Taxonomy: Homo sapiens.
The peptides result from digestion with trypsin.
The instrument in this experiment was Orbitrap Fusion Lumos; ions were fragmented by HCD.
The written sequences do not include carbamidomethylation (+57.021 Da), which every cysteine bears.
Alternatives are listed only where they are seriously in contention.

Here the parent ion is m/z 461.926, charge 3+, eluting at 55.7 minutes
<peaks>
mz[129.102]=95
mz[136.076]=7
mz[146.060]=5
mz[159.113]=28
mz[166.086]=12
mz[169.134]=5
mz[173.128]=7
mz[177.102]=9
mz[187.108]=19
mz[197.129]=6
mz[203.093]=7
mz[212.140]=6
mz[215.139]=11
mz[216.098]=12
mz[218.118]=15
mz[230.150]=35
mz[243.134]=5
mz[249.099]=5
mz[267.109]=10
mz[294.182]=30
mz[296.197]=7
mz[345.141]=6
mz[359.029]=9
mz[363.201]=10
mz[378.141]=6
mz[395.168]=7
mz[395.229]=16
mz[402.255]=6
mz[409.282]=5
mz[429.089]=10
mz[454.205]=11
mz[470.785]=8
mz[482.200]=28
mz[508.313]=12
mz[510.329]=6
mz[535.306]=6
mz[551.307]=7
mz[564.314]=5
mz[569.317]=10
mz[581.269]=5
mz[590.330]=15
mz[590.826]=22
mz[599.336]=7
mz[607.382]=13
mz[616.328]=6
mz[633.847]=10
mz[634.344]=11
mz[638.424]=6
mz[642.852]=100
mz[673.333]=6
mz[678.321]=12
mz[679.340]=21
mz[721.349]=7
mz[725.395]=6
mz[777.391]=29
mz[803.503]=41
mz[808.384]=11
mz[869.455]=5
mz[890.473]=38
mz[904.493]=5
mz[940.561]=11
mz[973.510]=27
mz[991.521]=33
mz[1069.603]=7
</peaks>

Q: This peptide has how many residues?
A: It has 12 residues.

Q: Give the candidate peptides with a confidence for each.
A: VSQEHPVVLTKF
Estimated confidence: very high

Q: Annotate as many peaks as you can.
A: 159.11 -> a2+; 166.09 -> y1+; 169.13 -> int(PV-CO); 187.11 -> b2+; 197.13 -> int(PV); 212.14 -> int(TK-H2O); 215.14 -> int(LT); 216.10 -> int(SQ); 230.15 -> int(TK); 249.10 -> int(EH-H2O); 267.11 -> int(EH); 294.18 -> y2+; 296.20 -> int(PVV); 345.14 -> int(SQE); 395.17 -> int(QEH); 395.23 -> y3+; 402.26 -> y7++; 409.28 -> int(PVVL); 470.79 -> y8++; 482.20 -> int(SQEH); 508.31 -> y4+; 510.33 -> int(PVVLT); 535.31 -> y9++; 581.27 -> b5+; 590.33 -> y10-H2O++; 590.83 -> y10-NH3++; 599.34 -> y10++; 607.38 -> y5+; 633.85 -> y11-H2O++; 634.34 -> y11-NH3++; 638.42 -> int(PVVLTK); 642.85 -> y11++; 678.32 -> b6+; 777.39 -> b7+; 803.50 -> y7+; 940.56 -> y8+; 1069.60 -> y9+

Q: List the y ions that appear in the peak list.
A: y1, y2, y3, y4, y5, y7, y8, y9, y10 and y11.